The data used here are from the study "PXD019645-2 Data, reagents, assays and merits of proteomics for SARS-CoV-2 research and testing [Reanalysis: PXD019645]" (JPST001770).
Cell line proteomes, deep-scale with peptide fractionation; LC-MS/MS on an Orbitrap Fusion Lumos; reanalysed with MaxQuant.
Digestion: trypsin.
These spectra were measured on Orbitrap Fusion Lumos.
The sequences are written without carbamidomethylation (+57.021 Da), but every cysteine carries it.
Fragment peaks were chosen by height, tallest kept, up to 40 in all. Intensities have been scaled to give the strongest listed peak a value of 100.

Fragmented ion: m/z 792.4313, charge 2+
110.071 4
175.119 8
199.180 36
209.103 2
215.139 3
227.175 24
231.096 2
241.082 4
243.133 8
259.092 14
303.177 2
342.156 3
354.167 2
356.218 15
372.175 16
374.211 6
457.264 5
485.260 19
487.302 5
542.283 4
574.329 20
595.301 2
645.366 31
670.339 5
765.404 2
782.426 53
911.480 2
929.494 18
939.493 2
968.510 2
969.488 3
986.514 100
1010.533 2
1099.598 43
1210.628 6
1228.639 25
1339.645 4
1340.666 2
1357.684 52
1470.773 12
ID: IIEEIGFHASLAQR (prob. 99%)
Formula: C71H114N20O21
Precursor error: +0.8 ppm
Explained intensity: 97%
Bond coverage: 13 of 13
Fragment assignments: 110.07 -> immonium H, 175.12 -> y1, 199.18 -> a2, 209.10 -> HA internal, 215.14 -> IE-CO internal, 227.18 -> b2, 231.10 -> EE-CO internal, 241.08 -> EE-H2O internal, 243.13 -> IE internal, 259.09 -> EE internal, 303.18 -> y2, 342.16 -> GFH internal, 354.17 -> IEE-H2O internal, 356.22 -> b3, 372.18 -> IEE internal, 374.21 -> y3, 457.26 -> a4, 485.26 -> b4, 487.30 -> y4, 574.33 -> y5, 645.37 -> y6, 670.34 -> y12-H2O^2, 765.40 -> y7-NH3, 782.43 -> y7, 911.48 -> y8-H2O, 929.49 -> y8, 939.49 -> b8, 968.51 -> y9-H2O, 969.49 -> y9-NH3, 986.51 -> y9, 1010.53 -> b9, 1099.60 -> y10, 1228.64 -> y11, 1340.67 -> y12-NH3, 1357.68 -> y12, 1470.77 -> y13